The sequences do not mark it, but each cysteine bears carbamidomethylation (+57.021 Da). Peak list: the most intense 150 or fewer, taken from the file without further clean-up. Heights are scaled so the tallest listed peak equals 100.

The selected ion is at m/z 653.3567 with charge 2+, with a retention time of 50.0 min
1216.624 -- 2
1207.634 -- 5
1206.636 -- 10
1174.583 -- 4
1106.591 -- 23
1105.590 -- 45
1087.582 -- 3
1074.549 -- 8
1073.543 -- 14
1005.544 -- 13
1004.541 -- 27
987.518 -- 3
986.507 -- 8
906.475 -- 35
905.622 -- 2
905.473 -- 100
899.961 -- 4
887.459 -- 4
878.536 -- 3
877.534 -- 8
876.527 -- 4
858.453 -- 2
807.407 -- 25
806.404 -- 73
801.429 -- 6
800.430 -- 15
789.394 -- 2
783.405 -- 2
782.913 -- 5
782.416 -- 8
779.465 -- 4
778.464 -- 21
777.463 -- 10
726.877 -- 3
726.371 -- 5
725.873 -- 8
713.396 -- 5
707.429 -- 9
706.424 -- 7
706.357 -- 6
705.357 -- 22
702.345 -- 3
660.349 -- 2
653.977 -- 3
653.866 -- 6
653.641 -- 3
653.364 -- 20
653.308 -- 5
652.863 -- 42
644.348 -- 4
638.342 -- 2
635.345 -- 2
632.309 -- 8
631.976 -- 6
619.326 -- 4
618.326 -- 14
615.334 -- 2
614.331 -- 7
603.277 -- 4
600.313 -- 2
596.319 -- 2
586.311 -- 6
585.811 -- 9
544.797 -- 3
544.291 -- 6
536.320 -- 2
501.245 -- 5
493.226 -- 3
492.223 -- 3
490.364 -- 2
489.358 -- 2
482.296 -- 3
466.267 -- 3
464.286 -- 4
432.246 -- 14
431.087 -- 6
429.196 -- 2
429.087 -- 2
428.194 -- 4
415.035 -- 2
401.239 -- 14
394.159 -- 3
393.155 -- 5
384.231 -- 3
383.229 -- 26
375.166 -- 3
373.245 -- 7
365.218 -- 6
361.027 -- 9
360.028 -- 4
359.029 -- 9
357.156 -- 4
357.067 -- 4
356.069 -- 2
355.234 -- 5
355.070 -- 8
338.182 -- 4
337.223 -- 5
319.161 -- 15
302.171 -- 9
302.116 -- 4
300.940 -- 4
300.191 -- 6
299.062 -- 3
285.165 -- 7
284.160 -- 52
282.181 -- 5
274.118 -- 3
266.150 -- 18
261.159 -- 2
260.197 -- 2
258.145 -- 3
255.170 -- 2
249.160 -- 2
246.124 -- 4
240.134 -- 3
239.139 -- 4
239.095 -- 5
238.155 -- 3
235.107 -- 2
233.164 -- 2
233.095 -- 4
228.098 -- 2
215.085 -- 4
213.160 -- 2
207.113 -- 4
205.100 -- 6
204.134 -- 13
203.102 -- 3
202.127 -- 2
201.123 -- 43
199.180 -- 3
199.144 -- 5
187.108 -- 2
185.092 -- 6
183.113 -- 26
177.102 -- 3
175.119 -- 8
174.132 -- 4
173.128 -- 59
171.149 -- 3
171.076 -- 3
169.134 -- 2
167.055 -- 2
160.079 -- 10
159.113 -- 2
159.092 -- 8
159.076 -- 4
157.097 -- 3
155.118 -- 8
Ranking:
1) VTTVVTSWLDGK	secure, 99%
Modifications: none
Intensity explained: 59%
Measured neutral mass: 1304.699 Da
Peptide ends: one end was not made by the enzyme
Interpreted peaks: y2+ 204.134; y3+ 319.161; y4+ 432.246; y5+ 618.326; y6+ 705.357; y7+ 806.404; y8+ 905.473; y9+ 1004.541; y10+ 1105.590; y11+ 1206.636; b2+ 201.123; b3+ 302.171; b4+ 401.239; y2-NH3+ 187.108; y5-H2O+ 600.313; y8-H2O+ 887.459; y10-H2O+ 1087.582; y10-H2O++ 544.291; b2-H2O+ 183.113; b3-H2O+ 284.160; b4-H2O+ 383.229; b5-H2O+ 482.296; a2+ 173.128; a4+ 373.245; precursor-H2O++ 644.348; VV-CO internal 171.149; TT-H2O internal 185.092; VV internal 199.144; TT internal 203.102; SW-CO internal 246.124; SW internal 274.118; TVV-H2O internal 282.181; TVV internal 300.191; TSW-H2O internal 357.156; TSW internal 375.166; Imm-W 159.092; a2+ isotope 174.132; b2+ isotope 202.127; b3-H2O+ isotope 285.165; b4-H2O+ isotope 384.231; y10-H2O++ isotope 544.797; y5+ isotope 619.326; y6+ isotope 706.357; y7+ isotope 807.407; y8+ isotope 906.475; y9+ isotope 1005.544; y10+ isotope 1106.591; y11+ isotope 1207.634

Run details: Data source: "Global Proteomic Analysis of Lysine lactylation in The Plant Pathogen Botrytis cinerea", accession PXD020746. Sample details: organism: Botrytis cinerea; strain: B05.10; material: mycelium; genotype: wild type; medium: YEPD; extract: anti-lactyllysine enriched tryptic peptides. Proteins were cut into peptides with trypsin. Precursors were fragmented using HCD; instrument: Q Exactive HF.